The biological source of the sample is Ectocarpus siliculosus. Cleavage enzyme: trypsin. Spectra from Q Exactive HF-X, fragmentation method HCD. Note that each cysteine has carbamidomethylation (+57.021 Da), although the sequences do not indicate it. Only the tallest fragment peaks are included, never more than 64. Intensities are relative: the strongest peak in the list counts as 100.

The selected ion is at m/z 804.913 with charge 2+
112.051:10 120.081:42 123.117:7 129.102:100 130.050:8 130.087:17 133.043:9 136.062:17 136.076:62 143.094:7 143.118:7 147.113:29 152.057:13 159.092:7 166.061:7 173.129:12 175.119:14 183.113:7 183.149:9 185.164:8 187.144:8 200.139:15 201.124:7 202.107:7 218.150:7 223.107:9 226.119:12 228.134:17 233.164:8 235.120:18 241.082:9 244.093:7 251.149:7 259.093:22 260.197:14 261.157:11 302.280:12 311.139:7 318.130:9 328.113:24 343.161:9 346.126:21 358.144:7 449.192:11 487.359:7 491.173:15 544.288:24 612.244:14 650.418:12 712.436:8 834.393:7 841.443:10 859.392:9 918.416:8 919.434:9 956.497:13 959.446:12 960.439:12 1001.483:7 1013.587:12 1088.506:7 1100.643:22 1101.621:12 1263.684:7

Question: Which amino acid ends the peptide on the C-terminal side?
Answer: Lysine, K.

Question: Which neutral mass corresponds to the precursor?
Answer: A neutral mass of 1607.811 Da follows from (m/z − 1.00728) × 2.

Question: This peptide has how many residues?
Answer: 13 amino acid residues.

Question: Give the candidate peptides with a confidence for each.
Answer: [+27.9949]-TESYSSYIYKVLK
Match confidence: 90%
Could also be: -

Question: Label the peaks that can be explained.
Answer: y1-H2O = 129.10; b1 = 130.05; y1-NH3 = 130.09; imm Y = 136.08; y1 = 147.11; b2-H2O = 241.08; b2 = 259.09; y2 = 260.20; a3 = 318.13; b3-H2O = 328.11; b3 = 346.13; y4 = 487.36; b4-H2O = 491.17; y5 = 650.42; y8 = 1013.59; y9 = 1100.64; y10 = 1263.68

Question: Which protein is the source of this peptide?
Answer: Histone H2B (Esi_0037_0094, D7FWI8), residues 26 to 38.

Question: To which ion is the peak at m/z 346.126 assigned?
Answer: Identity of m/z 346.126: b3 - the first 3 residues (TES), charge 1+.